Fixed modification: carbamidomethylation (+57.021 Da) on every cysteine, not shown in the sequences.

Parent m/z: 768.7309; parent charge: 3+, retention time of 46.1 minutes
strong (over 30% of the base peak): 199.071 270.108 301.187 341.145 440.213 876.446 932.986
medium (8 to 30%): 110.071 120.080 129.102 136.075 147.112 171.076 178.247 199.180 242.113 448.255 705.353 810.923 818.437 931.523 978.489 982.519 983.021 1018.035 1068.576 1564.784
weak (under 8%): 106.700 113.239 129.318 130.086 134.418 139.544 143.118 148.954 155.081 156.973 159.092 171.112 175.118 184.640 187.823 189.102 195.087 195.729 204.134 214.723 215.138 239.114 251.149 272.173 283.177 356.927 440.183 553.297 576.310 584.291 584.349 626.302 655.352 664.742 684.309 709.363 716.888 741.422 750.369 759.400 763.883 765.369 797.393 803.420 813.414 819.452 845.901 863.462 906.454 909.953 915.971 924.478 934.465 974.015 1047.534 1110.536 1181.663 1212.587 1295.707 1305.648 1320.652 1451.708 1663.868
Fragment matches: 147.11 y1, 204.13 y2, 301.19 y3, 448.26 y4, 576.31 y5, 705.35 y6, 818.44 y7, 931.52 y8, 1068.58 y9, 1181.66 y10, 1295.71 y11, 716.89 y12++, 810.92 y14++, 876.45 y15++, 932.99 y16++, 982.52 y17++, 1018.04 y18++, 199.07 b2, 270.11 b3, 341.15 b4, 440.21 b5, 553.30 b6, 129.10 y1-H2O, 130.09 y1-NH3, 283.18 y3-H2O, 924.48 y16-NH3++, 974.02 y17-NH3++, 171.08 a2, 242.11 a3, 143.12 int. AV-CO, 155.08 int. PG, 171.11 int. AV, 239.11 int. TH, 251.15 int. IH, 110.07 imm(H), 120.08 imm(F), 983.02 y17++ iso1
Candidates, best first: {"[Delta:H(2)C(2)]-DGAAVIMSTHNIHLLEQFPGK": "90%"}
Modifications: an acetaldehyde adduct on the N-terminus | Precursor mass error: -1.0 ppm | Explained intensity: 74% | Backbone bonds with an ion: 18 of 20 | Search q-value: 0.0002

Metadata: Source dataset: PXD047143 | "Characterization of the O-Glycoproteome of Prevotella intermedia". The material is from Prevotella intermedia ATCC 25611 = DSM 20706. Sample details: strain: ATCC 25611. Digest: trypsin. The instrument used was Orbitrap Fusion Lumos.